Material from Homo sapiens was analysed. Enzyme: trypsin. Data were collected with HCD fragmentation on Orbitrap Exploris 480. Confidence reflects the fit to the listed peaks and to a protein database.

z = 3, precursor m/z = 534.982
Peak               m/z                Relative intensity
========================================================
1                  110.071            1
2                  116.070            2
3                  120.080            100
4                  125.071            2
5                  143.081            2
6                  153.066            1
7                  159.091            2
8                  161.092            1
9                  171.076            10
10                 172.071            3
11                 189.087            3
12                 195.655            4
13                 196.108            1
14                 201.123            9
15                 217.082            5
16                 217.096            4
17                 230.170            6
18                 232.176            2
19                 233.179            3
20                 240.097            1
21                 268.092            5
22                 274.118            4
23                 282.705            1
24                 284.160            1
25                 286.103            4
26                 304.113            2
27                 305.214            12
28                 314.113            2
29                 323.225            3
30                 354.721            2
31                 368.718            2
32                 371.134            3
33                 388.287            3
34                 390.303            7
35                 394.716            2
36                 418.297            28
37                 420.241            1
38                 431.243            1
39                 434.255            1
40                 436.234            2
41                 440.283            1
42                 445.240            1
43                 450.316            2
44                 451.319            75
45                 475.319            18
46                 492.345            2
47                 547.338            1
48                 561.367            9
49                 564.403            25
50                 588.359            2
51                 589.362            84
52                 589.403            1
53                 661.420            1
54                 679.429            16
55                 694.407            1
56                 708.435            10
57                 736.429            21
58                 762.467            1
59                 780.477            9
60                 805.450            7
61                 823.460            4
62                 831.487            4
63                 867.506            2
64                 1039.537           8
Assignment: (+304.21)-IGNFSTDIK(+304.21)
Confidence: 99%
Modified residues: a TMTpro tag on the N-terminus and a TMTpro tag on K9
Formula: C60[13C]14H121N13[15N]4O21
Calculated monoisotopic mass: 1601.9274 Da
Explained intensity: 84%
Bond coverage: 8 of 8
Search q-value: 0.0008
Protein match: Plastin-2 (LCP1, P13796)
Measured neutral mass: 1601.924 Da
Matched peaks: 120.080 -> F immonium; 161.092 -> ST-CO internal; 171.076 -> ST-H2O internal; 172.071 -> GN internal; 189.087 -> ST internal; 217.082 -> TD internal; 282.705 -> y2^2+; 286.103 -> STD-H2O internal; 304.113 -> STD internal; 305.214 -> tag ion; 390.303 -> a1; 418.297 -> b1; 434.255 -> y5^2+; 451.319 -> y1; 475.319 -> b2; 561.367 -> a3; 564.403 -> y2; 589.362 -> b3; 661.420 -> y3-H2O; 679.429 -> y3; 708.435 -> a4; 736.429 -> b4; 762.467 -> y4-H2O; 780.477 -> y4; 805.450 -> b5-H2O; 823.460 -> b5; 867.506 -> y5; 1039.537 -> b7